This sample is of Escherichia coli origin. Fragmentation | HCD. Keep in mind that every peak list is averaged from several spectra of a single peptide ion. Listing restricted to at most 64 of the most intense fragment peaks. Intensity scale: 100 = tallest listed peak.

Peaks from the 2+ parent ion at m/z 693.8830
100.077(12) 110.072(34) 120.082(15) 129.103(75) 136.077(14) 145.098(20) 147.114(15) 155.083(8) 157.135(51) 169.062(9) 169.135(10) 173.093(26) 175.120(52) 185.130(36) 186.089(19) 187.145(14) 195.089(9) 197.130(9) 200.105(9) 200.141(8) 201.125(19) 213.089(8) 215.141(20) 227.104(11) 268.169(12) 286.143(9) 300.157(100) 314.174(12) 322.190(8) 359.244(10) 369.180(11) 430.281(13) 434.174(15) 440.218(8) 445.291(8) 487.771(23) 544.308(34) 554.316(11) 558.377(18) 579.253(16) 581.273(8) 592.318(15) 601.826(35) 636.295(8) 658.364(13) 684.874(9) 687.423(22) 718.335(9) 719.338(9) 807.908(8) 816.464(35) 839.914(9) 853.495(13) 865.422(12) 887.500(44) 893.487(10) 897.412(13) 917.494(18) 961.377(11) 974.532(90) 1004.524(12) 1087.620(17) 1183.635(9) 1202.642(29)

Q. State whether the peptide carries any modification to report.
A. No, there is none to report.

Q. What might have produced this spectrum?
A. {"ALDLSAEEKAAIR": "almost certain, 99%"}

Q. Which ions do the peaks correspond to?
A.
175.12 y1 +R
359.24 y3 +AI
430.28 y4 +A
558.38 y5 +K
687.42 y6 +E
816.46 y7 +E
887.50 y8 +A
974.53 y9 +S
487.77 y9++
1087.62 y10 +L
544.31 y10++
1202.64 y11 +D
601.83 y11++
658.36 y12++ +L
185.13 b2 +AL
300.16 b3 +D
157.14 a2
200.14 KA internal
201.13 LS internal

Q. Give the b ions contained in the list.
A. b2 and b3.

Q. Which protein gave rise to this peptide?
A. Ribosome-binding ATPase YchF (ychF, P0ABU2), residues 180 to 192.

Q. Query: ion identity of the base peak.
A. The peak at m/z 300.157 is the ion b3, which here means the first 3 residues (ALD), charge 1+.